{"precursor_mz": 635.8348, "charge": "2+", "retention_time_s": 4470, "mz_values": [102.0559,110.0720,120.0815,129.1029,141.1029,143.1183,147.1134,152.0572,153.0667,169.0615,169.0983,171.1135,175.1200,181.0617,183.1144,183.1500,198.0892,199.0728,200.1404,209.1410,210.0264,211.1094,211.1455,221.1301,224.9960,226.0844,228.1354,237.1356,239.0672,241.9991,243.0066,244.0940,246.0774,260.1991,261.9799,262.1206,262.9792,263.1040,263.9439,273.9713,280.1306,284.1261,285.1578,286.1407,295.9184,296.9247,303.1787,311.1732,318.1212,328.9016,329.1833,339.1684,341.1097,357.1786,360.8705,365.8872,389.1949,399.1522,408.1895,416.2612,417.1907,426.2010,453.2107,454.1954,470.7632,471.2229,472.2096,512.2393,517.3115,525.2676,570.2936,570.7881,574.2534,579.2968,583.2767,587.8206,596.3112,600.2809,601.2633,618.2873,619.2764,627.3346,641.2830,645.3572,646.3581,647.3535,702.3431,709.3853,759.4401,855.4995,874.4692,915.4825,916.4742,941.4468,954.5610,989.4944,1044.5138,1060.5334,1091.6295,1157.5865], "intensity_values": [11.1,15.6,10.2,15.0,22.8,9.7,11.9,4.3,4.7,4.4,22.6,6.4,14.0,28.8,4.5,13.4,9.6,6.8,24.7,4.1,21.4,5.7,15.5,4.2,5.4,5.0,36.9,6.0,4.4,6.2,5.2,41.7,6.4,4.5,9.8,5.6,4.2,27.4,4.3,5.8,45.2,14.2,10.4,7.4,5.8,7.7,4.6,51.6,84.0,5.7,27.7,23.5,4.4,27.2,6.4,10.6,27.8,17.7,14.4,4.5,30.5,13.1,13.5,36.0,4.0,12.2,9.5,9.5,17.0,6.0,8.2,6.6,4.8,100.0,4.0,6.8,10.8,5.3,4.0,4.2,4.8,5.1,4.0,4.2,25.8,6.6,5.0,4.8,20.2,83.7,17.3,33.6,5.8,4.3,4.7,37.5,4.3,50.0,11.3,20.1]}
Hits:
- IPADDLETLQR, very strong, 99%
Modified residues: none; Elemental formula: C54H91N15O20; Calculated monoisotopic mass: 1269.6565 Da; Error: -1.1 ppm; Matched intensity: 27%; Cleavages seen: 10 of 10; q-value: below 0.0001; Precursor neutral mass: 1269.655 Da; Order not fixed by the main ion series: none
Peak annotations:
579.30	y10^2
1060.53	y9
989.49	y8
646.36	y5
759.44	y6
1157.59	y10
399.15	PADD internal
874.47	y7
517.31	y4
211.15	b2
284.13	PAD internal
175.12	y1
183.15	a2
102.06	E immonium
512.24	b5
570.29	y10-H2O^2
570.79	y10-NH3^2
303.18	y2
416.26	y3
641.28	PADDLE internal

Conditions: Digestion was done with trypsin. Spectra were acquired on Q Exactive.